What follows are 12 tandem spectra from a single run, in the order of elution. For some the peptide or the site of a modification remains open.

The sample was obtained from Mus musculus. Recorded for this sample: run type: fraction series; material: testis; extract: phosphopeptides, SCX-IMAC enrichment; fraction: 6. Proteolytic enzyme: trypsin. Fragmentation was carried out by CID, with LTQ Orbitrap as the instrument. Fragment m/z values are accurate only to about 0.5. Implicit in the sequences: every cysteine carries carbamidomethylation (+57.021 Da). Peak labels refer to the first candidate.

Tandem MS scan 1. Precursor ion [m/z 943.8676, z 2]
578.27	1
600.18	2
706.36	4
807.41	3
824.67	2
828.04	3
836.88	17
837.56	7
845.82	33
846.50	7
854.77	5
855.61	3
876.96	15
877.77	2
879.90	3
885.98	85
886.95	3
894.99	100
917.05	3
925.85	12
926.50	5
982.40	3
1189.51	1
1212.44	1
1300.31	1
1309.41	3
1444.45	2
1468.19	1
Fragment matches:
y6	578.27
y8 +GA	706.36
y9 +T	807.41
b12	1309.41
y15-H3PO4	1444.45
b6-H3PO4	600.18
b9-H3PO4	982.40
p-H3PO4++	894.99
Peptide: SRTGS(ph)ESS(ph)QTGASATSGR (doubtful, 25%); alternatively SRTGS(ph)ES(ph)SQTGASATSGR (doubtful, 15%); alternatively S(ph)RTGSESS(ph)QTGASATSGR (doubtful, 15%); alternatively S(ph)RTGSES(ph)SQTGASATSGR (doubtful, 10%); alternatively none of these (doubtful, 35%)
Same sequence; the site is what is uncertain.

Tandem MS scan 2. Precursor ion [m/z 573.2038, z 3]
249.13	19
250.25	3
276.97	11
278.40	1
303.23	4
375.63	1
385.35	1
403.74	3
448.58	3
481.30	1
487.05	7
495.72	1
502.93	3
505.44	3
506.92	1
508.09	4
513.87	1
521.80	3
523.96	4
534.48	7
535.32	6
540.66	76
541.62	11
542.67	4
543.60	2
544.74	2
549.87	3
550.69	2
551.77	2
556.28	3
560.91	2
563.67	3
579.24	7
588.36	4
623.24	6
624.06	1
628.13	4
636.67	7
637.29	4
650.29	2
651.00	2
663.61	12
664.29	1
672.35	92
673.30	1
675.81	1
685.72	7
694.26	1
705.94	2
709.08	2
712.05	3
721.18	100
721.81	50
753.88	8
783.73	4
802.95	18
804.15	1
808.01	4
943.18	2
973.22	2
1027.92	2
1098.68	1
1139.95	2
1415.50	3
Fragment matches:
y2 +KR	303.23
y4 +SD	505.44
y7++ +GED	403.74
y8 +S(ph)	973.22
y10++ +S(ph)D	628.13
y11++ +D	685.72
y12++ +A	721.18
y13++ +Y	802.95
b2 +LY	276.97
b9++	549.87
b12 +DSD	1415.50
y10-H3PO4++	579.24
y11-H3PO4++	636.67
y12-H3PO4++	672.35
y13-H3PO4++	753.88
a2	249.13
p-H3PO4+++	540.66
Peptide: LYADS(ph)DS(ph)GEDSDKR (fairly confident, 95%)
Bond coverage: 9 of 13 | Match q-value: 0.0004 | Organism: Mus musculus

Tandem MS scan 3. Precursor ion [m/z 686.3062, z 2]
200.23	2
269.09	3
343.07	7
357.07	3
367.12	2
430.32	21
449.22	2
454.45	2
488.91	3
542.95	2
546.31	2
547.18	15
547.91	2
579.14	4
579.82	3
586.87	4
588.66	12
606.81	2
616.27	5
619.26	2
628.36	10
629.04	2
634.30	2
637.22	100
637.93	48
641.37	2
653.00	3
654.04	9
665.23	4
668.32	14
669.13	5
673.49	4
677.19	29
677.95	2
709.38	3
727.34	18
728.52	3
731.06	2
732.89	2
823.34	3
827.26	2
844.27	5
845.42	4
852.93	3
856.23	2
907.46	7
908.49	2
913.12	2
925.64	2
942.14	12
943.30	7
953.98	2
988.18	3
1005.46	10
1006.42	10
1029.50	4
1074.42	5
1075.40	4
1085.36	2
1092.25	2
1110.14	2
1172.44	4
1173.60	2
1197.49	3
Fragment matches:
y3 +PAR	343.07
y4 +S	430.32
y7 +PSL	727.34
y9 +PT(ph)	1005.46
y10 +S(ph)	1172.44
y10++	586.87
b3 +AKS(ph)	367.12
b8	942.14
b9 +S	1029.50
b11 +PA	1197.49
y7-H2O	709.38
y9-H3PO4	907.46
y10-H3PO4	1074.42
b3-H3PO4	269.09
b5-H3PO4	547.18
b5-NH3	628.36
b8-H3PO4	844.27
p-H3PO4++	637.22
p-H2O++	677.19
y7 13C	728.52
b8-H3PO4 13C	845.42
b8 13C	943.30
y10-H3PO4 13C	1075.40
y10 13C	1173.60
Peptide: AKS(ph)PT(ph)PSLSPAR (confident, 98%)
Bond coverage: 6 of 11 | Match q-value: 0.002 | Organism: Mus musculus

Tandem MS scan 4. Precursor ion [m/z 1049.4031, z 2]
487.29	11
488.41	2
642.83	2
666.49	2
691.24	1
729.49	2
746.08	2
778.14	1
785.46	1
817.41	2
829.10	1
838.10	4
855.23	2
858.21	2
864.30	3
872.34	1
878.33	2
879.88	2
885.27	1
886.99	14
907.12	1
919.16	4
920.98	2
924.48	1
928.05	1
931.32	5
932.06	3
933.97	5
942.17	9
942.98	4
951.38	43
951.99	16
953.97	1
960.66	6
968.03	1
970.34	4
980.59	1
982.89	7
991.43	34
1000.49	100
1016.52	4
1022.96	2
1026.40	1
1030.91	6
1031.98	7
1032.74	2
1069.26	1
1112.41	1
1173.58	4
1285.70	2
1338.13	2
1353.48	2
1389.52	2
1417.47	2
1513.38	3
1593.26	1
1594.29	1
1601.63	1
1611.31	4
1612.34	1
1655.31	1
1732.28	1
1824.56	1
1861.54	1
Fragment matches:
y4	487.29
y7 +SQD	817.41
y8 +N	931.32
y10 +EL	1173.58
y12 +SE	1389.52
y13++ +T	746.08
y15++ +S(ph)D	886.99
y16++ +S(ph)	970.34
b14	1611.31
y11-H2O++	642.83
y15-H3PO4++	838.10
b10-H3PO4	1069.26
b14-H3PO4	1513.38
p-H3PO4++	1000.49
y4 13C	488.41
b14 13C	1612.34
Peptide: SAS(ph)S(ph)DTSEELNSQDSPKR (leaning, 65%); alternatively SAS(ph)SDT(ph)SEELNSQDSPKR (doubtful, 10%); alternatively none of these (doubtful, 25%)
Same sequence; the site is what is uncertain.

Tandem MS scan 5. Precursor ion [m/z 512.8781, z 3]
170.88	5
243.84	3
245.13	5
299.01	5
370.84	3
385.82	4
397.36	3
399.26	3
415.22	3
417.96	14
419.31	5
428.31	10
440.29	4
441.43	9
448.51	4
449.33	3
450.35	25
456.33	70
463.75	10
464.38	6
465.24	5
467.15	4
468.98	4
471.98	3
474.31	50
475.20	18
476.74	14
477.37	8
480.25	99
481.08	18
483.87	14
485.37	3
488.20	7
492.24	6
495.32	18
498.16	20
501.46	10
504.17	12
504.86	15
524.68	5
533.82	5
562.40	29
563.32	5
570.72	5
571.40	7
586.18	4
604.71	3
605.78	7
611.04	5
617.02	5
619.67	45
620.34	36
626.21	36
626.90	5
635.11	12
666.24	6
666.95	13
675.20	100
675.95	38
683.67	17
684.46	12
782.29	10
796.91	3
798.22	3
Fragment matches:
y6++	399.26
y7++ +R	477.37
y8++ +L	533.82
y9++ +G	562.40
y10++ +D	619.67
y11++ +Q	683.67
b7++	370.84
b9++ +S(ph)S	498.16
y7-H3PO4++	428.31
y10-H3PO4++	570.72
y11-H3PO4++	635.11
b10-H3PO4++	492.24
y3 or y11+++	456.33
p-H3PO4+++	480.25
Peptide: GLQDGLRS(ph)SSNS(ph)R (tentative, 40%); alternatively GLQDGLRSS(ph)SNS(ph)R (doubtful, 30%); alternatively GLQDGLRSSS(ph)NS(ph)R (doubtful, 10%); alternatively GLQDGLRS(ph)SS(ph)NSR (doubtful, 10%)
Same sequence; the site is what is uncertain.
Organism: Mus musculus

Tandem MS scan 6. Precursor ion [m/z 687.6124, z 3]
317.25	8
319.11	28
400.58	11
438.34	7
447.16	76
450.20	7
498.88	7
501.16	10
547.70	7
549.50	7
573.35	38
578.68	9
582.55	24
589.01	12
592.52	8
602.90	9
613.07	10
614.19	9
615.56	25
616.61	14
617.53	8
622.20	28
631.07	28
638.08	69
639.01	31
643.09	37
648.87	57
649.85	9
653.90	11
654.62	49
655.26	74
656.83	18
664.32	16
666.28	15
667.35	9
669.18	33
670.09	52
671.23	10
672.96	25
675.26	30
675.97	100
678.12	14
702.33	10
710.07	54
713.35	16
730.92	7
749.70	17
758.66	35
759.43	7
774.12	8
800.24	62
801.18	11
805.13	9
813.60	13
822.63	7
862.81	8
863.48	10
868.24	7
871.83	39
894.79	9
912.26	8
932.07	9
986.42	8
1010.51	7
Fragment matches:
y3 +GSR	319.11
y4 +Q	447.16
y6 +S(ph)V	713.35
y7 +S	800.24
y9++ +TV	501.16
b11++	631.07
b12++ +S	675.26
b15++ +S(ph)VQ	871.83
y7-H3PO4	702.33
b11-H3PO4++	582.55
b11-H2O++	622.20
b15-H3PO4++	822.63
b15-H2O++	862.81
b17-H3PO4++	894.79
b13++ or b14-H3PO4++	758.66
p-H3PO4+++	655.26
y7 13C	801.18
Peptide: EKGYAT(ph)DESTVSS(ph)VQGSR (tentative, 50%); alternatively EKGYATDES(ph)TVSS(ph)VQGSR (doubtful, 30%); alternatively EKGY(ph)ATDESTVSS(ph)VQGSR (doubtful, 5%); alternatively none of these (doubtful, 15%)
Same sequence; the site is what is uncertain.
Organism: Mus musculus

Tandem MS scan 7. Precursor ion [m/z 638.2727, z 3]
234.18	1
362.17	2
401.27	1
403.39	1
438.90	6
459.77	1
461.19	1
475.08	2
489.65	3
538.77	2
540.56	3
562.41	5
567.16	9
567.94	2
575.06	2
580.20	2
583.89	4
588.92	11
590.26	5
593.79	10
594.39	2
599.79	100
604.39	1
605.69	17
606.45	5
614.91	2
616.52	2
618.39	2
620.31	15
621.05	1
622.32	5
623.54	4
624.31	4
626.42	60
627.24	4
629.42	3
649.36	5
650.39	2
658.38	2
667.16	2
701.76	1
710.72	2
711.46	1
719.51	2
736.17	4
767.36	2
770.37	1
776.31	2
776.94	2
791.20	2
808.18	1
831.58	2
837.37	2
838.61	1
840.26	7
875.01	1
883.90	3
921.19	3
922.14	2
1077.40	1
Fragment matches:
y5	562.41
y6 +S	649.36
b10++	588.92
b15++	840.26
b16++ +S	883.90
b9-H3PO4++	489.65
b10-H3PO4++	540.56
b11-H3PO4++	583.89
b14-H2O++	767.36
p-H3PO4+++	605.69
y6 13C	650.39
Peptide: RAQS(ph)TDS(ph)LGTSSSLQSK (tentative, 60%); alternatively RAQST(ph)DS(ph)LGTSSSLQSK (doubtful, 25%); alternatively RAQS(ph)T(ph)DSLGTSSSLQSK (doubtful, 10%)
Same sequence; the site is what is uncertain.
Organism: Mus musculus

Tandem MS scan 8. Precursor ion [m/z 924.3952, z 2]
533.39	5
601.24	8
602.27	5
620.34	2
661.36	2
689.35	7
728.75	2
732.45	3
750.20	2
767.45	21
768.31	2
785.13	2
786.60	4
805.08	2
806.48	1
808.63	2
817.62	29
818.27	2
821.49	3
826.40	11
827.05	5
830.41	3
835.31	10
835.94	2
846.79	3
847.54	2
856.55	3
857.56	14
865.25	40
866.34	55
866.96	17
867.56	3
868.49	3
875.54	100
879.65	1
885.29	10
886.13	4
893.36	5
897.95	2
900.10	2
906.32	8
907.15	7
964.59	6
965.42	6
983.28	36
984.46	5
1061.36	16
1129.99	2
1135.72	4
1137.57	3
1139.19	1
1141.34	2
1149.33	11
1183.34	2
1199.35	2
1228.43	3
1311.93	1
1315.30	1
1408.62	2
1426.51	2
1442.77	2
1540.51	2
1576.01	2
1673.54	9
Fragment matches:
y5	601.24
y7 +PS(ph)	865.25
y9 +PV	1061.36
y10 +S(ph)	1228.43
y14++	830.41
b9	983.28
b15	1673.54
y6-H2O	750.20
y7-H3PO4	767.45
y8-H3PO4	866.34
b7-H3PO4	689.35
b9-H3PO4	885.29
b9-H2O	965.42
b11-H3PO4	1149.33
b14-H2O	1540.51
p-H3PO4++	875.54
b9-H3PO4 13C	886.13
b9 13C	984.46
Peptide: TSSKESS(ph)PVPS(ph)PTLDR (fairly confident, 95%)
Bond coverage: 6 of 15 | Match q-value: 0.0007 | Organism: Mus musculus

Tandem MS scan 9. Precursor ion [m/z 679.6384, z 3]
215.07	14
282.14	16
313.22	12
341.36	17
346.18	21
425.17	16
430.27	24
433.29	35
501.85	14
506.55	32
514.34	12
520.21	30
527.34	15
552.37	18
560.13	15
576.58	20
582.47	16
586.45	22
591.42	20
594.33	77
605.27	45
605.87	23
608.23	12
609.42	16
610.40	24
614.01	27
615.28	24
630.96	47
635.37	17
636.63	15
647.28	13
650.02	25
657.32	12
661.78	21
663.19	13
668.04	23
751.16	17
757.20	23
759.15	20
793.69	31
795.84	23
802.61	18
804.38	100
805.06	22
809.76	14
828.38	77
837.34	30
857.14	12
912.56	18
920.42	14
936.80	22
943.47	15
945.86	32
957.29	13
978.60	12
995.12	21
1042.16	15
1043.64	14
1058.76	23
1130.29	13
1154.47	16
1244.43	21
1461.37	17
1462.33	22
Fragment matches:
y3 +AQK	346.18
y4 +S	433.29
y5 +S	520.21
y6 +A	591.42
y7 +C	751.16
y11++	605.27
y15++	804.38
b2 +IT	215.07
b4 +SQ	430.27
b5 +P	527.34
b8 +DSV	828.38
b9 +D	943.47
b11++ +VE	586.45
b18++	945.86
b15-H2O++	793.69
b16-H2O++	837.34
Peptide: ITSQPDSVDVEDCASSAQK (confident, 99%)
Bond coverage: 12 of 18 | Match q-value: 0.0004 | Organism: Mus musculus

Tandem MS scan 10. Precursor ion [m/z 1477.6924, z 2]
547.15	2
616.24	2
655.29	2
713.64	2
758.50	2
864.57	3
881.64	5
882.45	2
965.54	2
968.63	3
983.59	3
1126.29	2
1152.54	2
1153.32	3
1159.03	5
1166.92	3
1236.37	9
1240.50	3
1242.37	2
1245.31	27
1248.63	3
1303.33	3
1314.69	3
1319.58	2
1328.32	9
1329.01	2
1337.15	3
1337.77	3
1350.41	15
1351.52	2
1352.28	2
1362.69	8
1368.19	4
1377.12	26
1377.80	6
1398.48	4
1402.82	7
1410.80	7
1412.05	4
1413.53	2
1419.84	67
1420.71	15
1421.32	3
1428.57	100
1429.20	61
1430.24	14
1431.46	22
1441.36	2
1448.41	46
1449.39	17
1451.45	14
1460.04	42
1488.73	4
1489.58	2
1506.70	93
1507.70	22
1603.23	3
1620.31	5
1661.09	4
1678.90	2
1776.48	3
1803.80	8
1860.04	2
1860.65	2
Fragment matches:
y6	616.24
y12	1152.54
y16	1506.70
y26++	1245.31
y28++ +PS(ph)	1377.12
b14	1448.41
y16-H2O	1488.73
y26-H2O++	1236.37
b14-H3PO4	1350.41
b14-NH3	1431.46
a12	1248.63
y28-H3PO4++ or y27++	1328.32
p-H3PO4++	1428.57
b14-H3PO4 13C	1351.52
b14 13C	1449.39
y16-H2O 13C	1489.58
y16 13C	1507.70
Peptide: NSPS(ph)PKPMGTAQGDPGEAGTLPAPEAAGIR (tentative, 60%); alternatively NS(ph)PSPKPMGTAQGDPGEAGTLPAPEAAGIR (doubtful, 20%); alternatively NSPSPKPMGT(ph)AQGDPGEAGTLPAPEAAGIR (doubtful, 10%)
Same sequence; the site is what is uncertain.
Organism: Mus musculus

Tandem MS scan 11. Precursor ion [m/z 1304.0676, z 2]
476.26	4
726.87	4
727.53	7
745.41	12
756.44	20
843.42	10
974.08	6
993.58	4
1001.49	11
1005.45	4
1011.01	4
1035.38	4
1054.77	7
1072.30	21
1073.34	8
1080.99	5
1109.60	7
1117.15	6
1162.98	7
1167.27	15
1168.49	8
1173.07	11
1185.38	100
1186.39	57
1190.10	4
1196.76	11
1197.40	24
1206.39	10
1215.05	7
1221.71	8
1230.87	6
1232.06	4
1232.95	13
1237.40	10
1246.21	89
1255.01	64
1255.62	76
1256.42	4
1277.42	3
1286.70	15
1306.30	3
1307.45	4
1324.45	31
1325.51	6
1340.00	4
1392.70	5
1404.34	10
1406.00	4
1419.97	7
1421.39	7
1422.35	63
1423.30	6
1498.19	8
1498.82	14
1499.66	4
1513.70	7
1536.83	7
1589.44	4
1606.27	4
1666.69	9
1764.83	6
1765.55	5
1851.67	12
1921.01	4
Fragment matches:
y4	476.26
y7 +S(ph)SL	843.42
y12	1422.35
y16	1851.67
b6	756.44
b8 +NM	1001.49
b9 +A	1072.30
b10 +L	1185.38
b13 +PSE	1498.82
b15 +S(ph)V	1764.83
y7-H3PO4	745.41
y11-H2O	1307.45
y12-H3PO4	1324.45
y12-H2O	1404.34
y14-NH3	1589.44
b10-H2O	1167.27
b15-H3PO4	1666.69
p-H3PO4++	1255.01
b9 13C	1073.34
b10 13C	1186.39
y12 13C	1423.30
b13 13C	1499.66
Peptide: HNLFEDNMALPSES(ph)VS(ph)SLTDLK (tentative, 55%); alternatively HNLFEDNMALPSES(ph)VSS(ph)LTDLK (doubtful, 25%); alternatively HNLFEDNMALPSES(ph)VSSLT(ph)DLK (doubtful, 10%); alternatively HNLFEDNMALPS(ph)ESVS(ph)SLTDLK (doubtful, 5%)
Same sequence; the site is what is uncertain.
Organism: Mus musculus

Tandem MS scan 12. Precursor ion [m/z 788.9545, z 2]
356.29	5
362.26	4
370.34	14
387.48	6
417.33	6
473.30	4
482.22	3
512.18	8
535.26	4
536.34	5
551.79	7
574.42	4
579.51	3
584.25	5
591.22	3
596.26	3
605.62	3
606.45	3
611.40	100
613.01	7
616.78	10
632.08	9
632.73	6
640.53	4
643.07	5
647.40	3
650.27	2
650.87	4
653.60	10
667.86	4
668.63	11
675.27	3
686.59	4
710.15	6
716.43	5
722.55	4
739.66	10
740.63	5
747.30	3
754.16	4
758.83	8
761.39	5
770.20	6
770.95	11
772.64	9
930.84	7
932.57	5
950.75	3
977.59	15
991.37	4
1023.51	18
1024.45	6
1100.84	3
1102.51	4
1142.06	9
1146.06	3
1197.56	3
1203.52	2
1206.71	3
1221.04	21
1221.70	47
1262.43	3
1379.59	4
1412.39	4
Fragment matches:
y3 +LER	417.33
y9	1023.51
y11 +PT	1221.70
y11++	611.40
y12++ +I	667.86
b3 +ELI	356.29
b5-H2O	536.34
b9-H2O	932.57
y9++ or y4-H2O	512.18
y9 13C	1024.45
Peptide: ELIPTPADLPILER (confident, 99%)
Bond coverage: 4 of 13 | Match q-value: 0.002 | Organism: Mus musculus